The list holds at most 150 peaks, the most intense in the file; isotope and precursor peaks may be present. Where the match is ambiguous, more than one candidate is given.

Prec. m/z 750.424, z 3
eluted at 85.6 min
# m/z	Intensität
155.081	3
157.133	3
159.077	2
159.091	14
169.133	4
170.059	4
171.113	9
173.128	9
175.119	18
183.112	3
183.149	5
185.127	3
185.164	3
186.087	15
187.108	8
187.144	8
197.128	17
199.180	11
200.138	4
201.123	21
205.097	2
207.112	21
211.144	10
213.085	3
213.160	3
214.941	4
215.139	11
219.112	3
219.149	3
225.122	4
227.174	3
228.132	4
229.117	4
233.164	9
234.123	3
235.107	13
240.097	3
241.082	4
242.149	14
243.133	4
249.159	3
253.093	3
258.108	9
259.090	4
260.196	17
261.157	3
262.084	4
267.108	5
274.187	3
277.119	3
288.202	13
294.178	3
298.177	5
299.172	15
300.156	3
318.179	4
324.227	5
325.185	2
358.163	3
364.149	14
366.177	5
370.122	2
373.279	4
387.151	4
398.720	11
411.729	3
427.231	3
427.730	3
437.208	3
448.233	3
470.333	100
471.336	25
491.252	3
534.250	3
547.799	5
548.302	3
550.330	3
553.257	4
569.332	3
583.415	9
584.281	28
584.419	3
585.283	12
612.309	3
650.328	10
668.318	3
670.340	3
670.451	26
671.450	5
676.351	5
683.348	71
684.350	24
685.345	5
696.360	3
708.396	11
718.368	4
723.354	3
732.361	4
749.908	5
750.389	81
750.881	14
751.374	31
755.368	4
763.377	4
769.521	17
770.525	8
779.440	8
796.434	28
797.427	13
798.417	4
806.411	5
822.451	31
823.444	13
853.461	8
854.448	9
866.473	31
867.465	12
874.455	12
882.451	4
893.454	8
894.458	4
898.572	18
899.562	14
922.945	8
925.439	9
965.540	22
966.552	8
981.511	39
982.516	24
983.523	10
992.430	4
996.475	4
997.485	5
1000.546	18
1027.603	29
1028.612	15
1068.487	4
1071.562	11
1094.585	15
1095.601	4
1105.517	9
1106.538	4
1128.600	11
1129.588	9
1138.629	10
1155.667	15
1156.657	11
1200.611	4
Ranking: {"HEVAFVLGQLQEEVSIPLLK": "99%"}
Calculated monoisotopic mass: 2248.2467 Da | Matched intensity: 53% | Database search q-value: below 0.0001 | From protein: Deoxyhypusine hydroxylase (116415676, A0A7M7QZK5) | Species: Nasonia vitripennis | Precursor neutral mass: 2248.250 Da | Order not fixed by the main ion series: H1-E2, L19-K20
Ion assignments: int VA (171.113), int SI-CO (173.128), int SI-H2O (183.112), int IP-CO (183.149), int VL-CO (185.164), int GQ (186.087), int VS (187.108), y3++ (187.144), int LL-CO (199.180), int SI (201.123), int IP (211.144), int VL (213.160), b4++ (219.112), int LL (227.174), int EV (229.117), int QE-H2O (240.097), int EE-H2O (241.082), int QL (242.149), int QE (258.108), int EE (259.090), y2 (260.196), b2 (267.108), int SIP (298.177), int LGQ (299.172), int EVA (300.156), int VAF (318.179), int IPL (324.227), int EEV (358.163), b3 (366.177), y3 (373.279), int QEE (387.151), b7++ (398.720), b8++ (427.231), b8++ M+1 (427.730), b4 (437.208), y4 (470.333), y4 M+1 (471.336), b9++ (491.252), b10++ (547.799), b10++ M+1 (548.302), y10-H2O++ (569.332), y5 (583.415), b5 (584.281), y5 M+1 (584.419), b5 M+1 (585.283), y6 (670.451), y6 M+1 (671.450), b12++ (676.351), b6 (683.348), b6 M+1 (684.350), b13-NH3++ (732.361), y7 (769.521), y7 M+1 (770.525), b7 (796.434), b8 (853.461), y8 (898.572), b9 (981.511), b9 M+1 (982.516), b9 M+2 (983.523), y9 (1027.603), y9 M+1 (1028.612), b10 (1094.585), y10-NH3 (1138.629), y10 (1155.667)

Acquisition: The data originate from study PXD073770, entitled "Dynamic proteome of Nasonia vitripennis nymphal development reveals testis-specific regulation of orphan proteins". Biological source: Nasonia vitripennis. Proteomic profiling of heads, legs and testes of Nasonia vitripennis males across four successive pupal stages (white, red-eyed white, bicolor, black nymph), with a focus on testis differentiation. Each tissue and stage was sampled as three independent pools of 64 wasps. Enzymatic digestion was performed using trypsin. Instrument used: Q Exactive HF.